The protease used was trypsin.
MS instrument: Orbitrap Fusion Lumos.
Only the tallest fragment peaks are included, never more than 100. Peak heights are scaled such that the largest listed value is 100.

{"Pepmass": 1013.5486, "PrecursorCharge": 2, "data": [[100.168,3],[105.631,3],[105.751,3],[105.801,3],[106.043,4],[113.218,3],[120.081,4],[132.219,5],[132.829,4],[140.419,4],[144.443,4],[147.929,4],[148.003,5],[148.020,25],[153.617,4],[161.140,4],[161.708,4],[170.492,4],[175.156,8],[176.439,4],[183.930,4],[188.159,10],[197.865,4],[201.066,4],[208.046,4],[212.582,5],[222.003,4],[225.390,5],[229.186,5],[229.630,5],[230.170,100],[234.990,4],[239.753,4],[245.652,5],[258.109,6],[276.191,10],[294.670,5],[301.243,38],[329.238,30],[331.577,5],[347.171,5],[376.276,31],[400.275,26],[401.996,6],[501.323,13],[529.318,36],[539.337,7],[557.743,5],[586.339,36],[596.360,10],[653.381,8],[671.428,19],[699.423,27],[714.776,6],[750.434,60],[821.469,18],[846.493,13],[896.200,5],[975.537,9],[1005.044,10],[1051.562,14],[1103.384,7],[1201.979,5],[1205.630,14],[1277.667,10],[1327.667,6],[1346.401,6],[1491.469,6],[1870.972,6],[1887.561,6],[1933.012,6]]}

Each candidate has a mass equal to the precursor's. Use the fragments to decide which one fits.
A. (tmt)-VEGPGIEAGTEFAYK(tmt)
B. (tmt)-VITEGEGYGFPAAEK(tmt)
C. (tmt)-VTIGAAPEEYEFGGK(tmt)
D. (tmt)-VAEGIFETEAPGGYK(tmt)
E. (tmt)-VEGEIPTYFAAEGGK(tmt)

Selected: D, (tmt)-VAEGIFETEAPGGYK(tmt). For the b and y ions, the match counts are 3 for A, 2 for B, 3 for C, 16 for D and 2 for E.

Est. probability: 0.99
Fragment matches:
ion	m/z
immonium F	120.081
tag ion	230.170
int AEG	258.109
a1	301.243
b1	329.238
y1	376.276
b2	400.275
a3	501.323
b3	529.318
y2	539.337
b4	586.339
y3	596.360
y4	653.381
a5	671.428
b5	699.423
y5	750.434
y6	821.469
b6	846.493
b7	975.537
y8	1051.562
b9	1205.630
y10	1327.667